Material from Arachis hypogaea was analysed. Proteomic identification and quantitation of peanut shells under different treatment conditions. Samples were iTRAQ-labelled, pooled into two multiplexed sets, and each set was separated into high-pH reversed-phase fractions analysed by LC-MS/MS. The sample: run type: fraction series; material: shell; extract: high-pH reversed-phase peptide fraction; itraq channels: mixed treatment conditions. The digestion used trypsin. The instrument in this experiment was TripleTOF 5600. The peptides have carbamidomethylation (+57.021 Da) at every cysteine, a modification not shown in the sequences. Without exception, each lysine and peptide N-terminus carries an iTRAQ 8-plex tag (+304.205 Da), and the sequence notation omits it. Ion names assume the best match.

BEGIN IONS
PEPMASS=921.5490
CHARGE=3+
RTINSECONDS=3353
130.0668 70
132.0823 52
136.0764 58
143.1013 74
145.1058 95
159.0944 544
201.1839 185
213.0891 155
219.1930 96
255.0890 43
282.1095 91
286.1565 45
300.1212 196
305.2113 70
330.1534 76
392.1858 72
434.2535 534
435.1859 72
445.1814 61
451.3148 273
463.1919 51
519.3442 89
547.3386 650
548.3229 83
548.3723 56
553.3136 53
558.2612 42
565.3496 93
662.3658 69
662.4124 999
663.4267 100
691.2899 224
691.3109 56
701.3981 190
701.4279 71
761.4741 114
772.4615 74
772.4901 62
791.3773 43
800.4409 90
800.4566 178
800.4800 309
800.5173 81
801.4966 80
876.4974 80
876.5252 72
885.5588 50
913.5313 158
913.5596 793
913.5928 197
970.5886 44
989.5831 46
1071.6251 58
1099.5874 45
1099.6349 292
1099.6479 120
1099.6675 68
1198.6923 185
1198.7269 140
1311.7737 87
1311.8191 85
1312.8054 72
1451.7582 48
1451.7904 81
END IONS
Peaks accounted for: 662.4124 (y3), 913.5596 (b6), 547.3386 (b2), 159.0944 (Imm-W), 434.2535 (b1), 800.4800 (b5), 451.3148 (y1), 691.2899 (internal PDSYLD), 1198.7269 (b8), 1099.6479 (b7), 761.4741 (y4), 519.3442 (a2), 1311.8191 (b9), 876.4974 (y5), 305.2113 (tag ion), 136.0764 (Imm-Y), 553.3136 (internal PGVLW), 1451.7582 (y10), 989.5831 (y6), 286.1565 (internal WV)
Likeliest peptide: ELPGVLWVLPDSYLDVPNK
Posterior probability: 99%
Formula: C116[13C]14H204N28[15N]2O35
Monoisotopic mass: 2761.5516 Da
Share of listed intensity explained: 56%
Bonds covered: 12 of 18
Neutral mass: 2761.625 Da
Residues whose order the peaks leave open: P3-V5, P10-Y13, P17-N18